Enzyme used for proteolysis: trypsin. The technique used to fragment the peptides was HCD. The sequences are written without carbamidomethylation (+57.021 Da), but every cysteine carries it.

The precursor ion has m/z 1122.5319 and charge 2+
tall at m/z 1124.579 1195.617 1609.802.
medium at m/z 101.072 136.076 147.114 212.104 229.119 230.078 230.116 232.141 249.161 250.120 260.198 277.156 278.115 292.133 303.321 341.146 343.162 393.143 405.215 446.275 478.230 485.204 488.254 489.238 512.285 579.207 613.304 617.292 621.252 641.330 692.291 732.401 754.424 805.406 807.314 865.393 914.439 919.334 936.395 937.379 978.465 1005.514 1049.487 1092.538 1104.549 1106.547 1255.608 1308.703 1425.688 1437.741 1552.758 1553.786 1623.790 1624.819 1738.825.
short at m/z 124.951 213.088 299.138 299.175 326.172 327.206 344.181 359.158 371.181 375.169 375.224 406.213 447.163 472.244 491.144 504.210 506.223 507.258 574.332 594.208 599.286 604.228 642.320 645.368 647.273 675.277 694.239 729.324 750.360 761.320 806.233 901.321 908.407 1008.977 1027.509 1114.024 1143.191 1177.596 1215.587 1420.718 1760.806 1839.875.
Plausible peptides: {"LDNYDADEIAPLCIEHDLK": 0.99}
Modified residues: only the fixed ones; Elemental formula: C97H150N24O35S; Calculated mass: 2243.0416 Da; Cleavages seen: 17 of 18; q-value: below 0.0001
Peak identities: 136.076 Y immonium, 147.114 y1, 229.119 b2, 230.078 internal DN, 250.120 internal NY-CO, 260.198 y2, 278.115 internal NY, 343.162 b3, 375.224 y3, 393.143 internal DNY, 478.230 a4, 506.223 b4, 512.285 y4, 604.228 b5-NH3, 613.304 internal PLCIE, 621.252 b5, 641.330 y5, 692.291 b6, 750.360 internal PLCIEH, 754.424 y6, 807.314 b7, 914.439 y7, 919.334 b8-NH3, 1027.509 y8, 1049.487 b18²⁺, 1106.547 y9-H2O, 1114.024 precursor-NH3²⁺, 1124.579 y9, 1177.596 y10-H2O, 1195.617 y10, 1308.703 y11, 1420.718 y12-NH3, 1437.741 y12, 1552.758 y13, 1623.790 y14, 1738.825 y15